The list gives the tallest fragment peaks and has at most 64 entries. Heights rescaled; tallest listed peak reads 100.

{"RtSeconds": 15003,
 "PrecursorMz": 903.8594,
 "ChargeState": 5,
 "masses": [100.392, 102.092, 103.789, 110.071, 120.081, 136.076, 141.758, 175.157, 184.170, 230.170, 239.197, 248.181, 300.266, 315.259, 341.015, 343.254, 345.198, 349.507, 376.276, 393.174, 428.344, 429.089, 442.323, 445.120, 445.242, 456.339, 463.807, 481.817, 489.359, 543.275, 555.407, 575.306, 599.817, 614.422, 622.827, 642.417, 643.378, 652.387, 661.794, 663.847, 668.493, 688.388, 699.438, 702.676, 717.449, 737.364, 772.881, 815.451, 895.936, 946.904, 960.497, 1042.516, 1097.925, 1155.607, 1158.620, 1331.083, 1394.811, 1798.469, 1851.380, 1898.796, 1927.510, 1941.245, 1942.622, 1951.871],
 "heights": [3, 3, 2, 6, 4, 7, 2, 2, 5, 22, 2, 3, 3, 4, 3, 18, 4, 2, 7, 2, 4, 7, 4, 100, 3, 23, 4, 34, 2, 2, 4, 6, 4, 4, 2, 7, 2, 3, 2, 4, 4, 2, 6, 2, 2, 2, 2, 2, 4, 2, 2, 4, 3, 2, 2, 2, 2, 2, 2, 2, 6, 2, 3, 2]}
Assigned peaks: [(110.071, "imm. H"), (120.081, "imm. F"), (136.076, "imm. Y"), (230.170, "intact tag"), (376.276, "y1"), (543.275, "b9^2"), (599.817, "b10^2"), (652.387, "y3"), (663.847, "b11^2"), (737.364, "b12^2"), (772.881, "b13^2"), (815.451, "y4"), (1042.516, "y15^2"), (1155.607, "y17^2"), (1158.620, "y7")]
Proposed peptide: [TMT6plex]-SAHDTTVSGLQM[Oxidation]ALDVYNGLLPPYASC[Carbamidomethyl]HLTELYFEK[TMT6plex]
Confidence in the match: 90%
Other contenders: none found
Molecular formula: C197[13C]8H314N46[15N]2O62S2; Precursor error: +1.4 ppm; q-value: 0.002; Protein match: Prostatic acid phosphatase (ACP3, P15309); Taxon: Homo sapiens; Neutral mass: 4514.261 Da; Specificity: one end was not made by the enzyme; Order taken from the database: S1-G9, L14-G19, P22-L29, T30-L32, F34-E35

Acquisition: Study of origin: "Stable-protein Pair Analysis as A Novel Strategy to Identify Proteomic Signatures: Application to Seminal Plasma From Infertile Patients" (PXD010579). Source species: Homo sapiens. Sample conditions: material: seminal plasma. Digestion protease: trypsin. Which instrument and fragmentation? LTQ Orbitrap Velos and HCD.